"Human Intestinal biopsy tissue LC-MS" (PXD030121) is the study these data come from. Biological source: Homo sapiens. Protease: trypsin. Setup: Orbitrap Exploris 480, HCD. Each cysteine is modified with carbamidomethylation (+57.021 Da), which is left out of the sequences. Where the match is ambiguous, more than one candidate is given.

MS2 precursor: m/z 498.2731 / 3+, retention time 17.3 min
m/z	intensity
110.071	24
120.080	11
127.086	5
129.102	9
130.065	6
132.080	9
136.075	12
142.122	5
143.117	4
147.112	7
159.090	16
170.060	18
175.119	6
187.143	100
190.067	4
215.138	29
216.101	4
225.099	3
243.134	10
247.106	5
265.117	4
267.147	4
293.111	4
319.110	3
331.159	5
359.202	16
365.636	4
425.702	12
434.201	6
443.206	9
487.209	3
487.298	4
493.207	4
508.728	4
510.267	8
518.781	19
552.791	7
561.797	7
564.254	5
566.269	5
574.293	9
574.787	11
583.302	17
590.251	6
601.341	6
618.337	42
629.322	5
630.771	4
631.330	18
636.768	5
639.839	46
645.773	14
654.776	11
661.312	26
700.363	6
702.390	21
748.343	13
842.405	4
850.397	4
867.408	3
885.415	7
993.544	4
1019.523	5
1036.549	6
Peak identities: 175.119 y1, 359.202 y3, 487.298 y4, 601.341 y5, 702.390 y6, 1036.549 y8, 518.781 y8²⁺, 583.302 y9²⁺, 639.839 y10²⁺, 215.138 b2, 1019.523 y8-NH3, 510.267 y8-NH3²⁺, 574.293 y9-H2O²⁺, 574.787 y9-NH3²⁺, 631.330 y10-NH3²⁺, 187.143 a2, 243.134 IE internal, 265.117 EY-CO internal, 293.111 EY internal, 136.075 immonium Y
What it could be:
1) TIIEYK[Carbamyl]TNKPSR | highly likely, 85%
2) another sequence or form | less likely, 15%
Modified residues: carbamylation on K6; Formula: C65H109N19O21; Error: -4.7 ppm; Matched intensity: 49%; Bonds covered: 8 of 11; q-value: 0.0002; Protein: Collagen alpha-2(I) chain (COL1A2, P08123); Protein positions: 1327-1338; Species: Homo sapiens; Order not fixed by the main ion series: T1-I2, Y5-K6, P10-S11